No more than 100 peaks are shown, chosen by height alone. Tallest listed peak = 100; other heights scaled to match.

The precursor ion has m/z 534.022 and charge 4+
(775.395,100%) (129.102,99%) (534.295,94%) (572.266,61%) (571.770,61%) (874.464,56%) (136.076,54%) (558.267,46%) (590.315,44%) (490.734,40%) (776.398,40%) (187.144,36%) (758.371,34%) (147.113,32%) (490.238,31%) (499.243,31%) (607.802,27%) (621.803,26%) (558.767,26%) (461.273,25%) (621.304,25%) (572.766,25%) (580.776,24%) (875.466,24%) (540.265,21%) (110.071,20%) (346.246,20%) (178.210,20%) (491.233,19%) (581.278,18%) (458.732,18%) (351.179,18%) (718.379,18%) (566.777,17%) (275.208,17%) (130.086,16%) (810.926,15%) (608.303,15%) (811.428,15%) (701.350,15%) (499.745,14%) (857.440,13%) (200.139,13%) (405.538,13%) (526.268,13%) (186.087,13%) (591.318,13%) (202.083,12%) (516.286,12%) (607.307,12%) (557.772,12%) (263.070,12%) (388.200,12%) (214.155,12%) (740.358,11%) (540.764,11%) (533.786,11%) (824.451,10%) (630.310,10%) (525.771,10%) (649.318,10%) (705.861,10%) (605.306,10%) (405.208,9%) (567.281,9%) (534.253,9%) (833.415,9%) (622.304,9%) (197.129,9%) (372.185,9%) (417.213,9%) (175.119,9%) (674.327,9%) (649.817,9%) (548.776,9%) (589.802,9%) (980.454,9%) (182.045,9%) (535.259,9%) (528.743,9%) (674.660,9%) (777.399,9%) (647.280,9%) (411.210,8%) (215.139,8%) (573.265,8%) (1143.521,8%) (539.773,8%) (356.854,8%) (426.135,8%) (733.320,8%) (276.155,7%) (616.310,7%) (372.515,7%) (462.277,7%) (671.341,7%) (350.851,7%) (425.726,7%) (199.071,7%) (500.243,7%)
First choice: QLKDHLDM(ox)YVVGQEDAKK
Reliability: almost certain
PTMs: oxidation on M8 | Calculated monoisotopic mass: 2132.0572 Da | Bonds covered: 11 of 17 | Residues whose order the peaks leave open: Q1-D7
Annotation: 147.113: y1, 275.208: y2, 346.246: y3, 461.273: y4, 590.315: y5, 718.379: y6, 775.395: y7, 388.200: y7^2+, 874.464: y8, 425.726: b7^2+, 499.243: b8^2+, 580.776: b9^2+, 630.310: b10^2+, 129.102: y1-18, 130.086: y1-17, 701.350: y6-17, 351.179: y6-17^2+, 758.371: y7-17, 857.440: y8-17, 605.306: b5-17, 833.415: b7-17, 417.213: b7-17^2+, 980.454: b8-17, 490.238: b8-18^2+, 490.734: b8-17^2+, 1143.521: b9-17, 571.770: b9-18^2+, 572.266: b9-17^2+, 621.304: b10-18^2+, 214.155: a2, 186.087: internal-GQ, 200.139: internal-AK, 263.070: internal-DM(ox), 426.135: internal-DM(ox)Y, 110.071: imm. H, 136.076: imm. Y, 462.277: y4 M+1, 491.233: b8-17^2+ M+1, 499.745: b8^2+ M+1, 500.243: b8^2+ M+2, 572.766: b9-17^2+ M+1, 573.265: b9-17^2+ M+2, 581.278: b9^2+ M+1, 591.318: y5 M+1, 621.803: b10-18^2+ M+1, 622.304: b10-18^2+ M+2, 776.398: y7 M+1, 777.399: y7 M+2, 875.466: y8 M+1

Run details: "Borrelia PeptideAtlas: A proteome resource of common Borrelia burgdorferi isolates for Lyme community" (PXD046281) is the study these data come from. Taxonomy: Borreliella burgdorferi. The sample: run type: fraction series; strain: B31-5A4; extract: total proteome, high pH reversed-phase fractionation; fraction: fraction 2.